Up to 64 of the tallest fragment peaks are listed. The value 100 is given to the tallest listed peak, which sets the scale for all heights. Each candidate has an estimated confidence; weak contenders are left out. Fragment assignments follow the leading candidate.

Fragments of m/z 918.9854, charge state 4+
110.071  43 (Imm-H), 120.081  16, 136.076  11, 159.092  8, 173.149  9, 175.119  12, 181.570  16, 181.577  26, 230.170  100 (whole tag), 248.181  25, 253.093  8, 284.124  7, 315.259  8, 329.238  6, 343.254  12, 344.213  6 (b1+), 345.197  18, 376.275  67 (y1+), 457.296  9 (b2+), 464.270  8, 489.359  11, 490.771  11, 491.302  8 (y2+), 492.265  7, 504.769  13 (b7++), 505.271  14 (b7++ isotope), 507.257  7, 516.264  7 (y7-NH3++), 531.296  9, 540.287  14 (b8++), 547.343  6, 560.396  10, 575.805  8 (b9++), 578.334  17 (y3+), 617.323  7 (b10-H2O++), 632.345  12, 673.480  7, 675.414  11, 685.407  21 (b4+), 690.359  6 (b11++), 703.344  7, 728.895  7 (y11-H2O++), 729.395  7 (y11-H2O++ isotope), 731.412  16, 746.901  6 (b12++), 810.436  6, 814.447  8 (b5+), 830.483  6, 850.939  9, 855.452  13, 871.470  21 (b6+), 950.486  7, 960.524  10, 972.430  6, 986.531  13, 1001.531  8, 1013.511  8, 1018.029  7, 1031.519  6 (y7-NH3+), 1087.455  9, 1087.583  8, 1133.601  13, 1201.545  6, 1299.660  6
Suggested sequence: (tmt)-NLIDEGHAATQLVNQLHDAIIENENLSDK(tmt)
ID confidence: 90%
PTMs: a TMT 6/10/11-plex tag on the N-terminus and a TMT 6/10/11-plex tag on K29
Chemical formula: C152[13C]8H260N42[15N]2O54
Explained intensity: 47%
Source protein: Replication factor C subunit 4 (Rfc4, Q99J62)
Species: Mus musculus
Observed mass: 3671.912 Da
Residues the ladder does not order: I3-D4, T10-Q11, V13-L26

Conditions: Origin (species): Mus musculus. Recorded for this sample: strain: C57BL/6J background; material: hippocampus; time: postnatal day 20; extract: total proteome (phospho-enrichment flow-through), high-pH reversed-phase fraction; tmt mix: 5 control and 5 Ndr1/2 double knockout hippocampi; fraction: high-pH fraction 4. Digestion protease: trypsin. Tandem mass spectra were obtained on Orbitrap Eclipse by means of HCD fragmentation.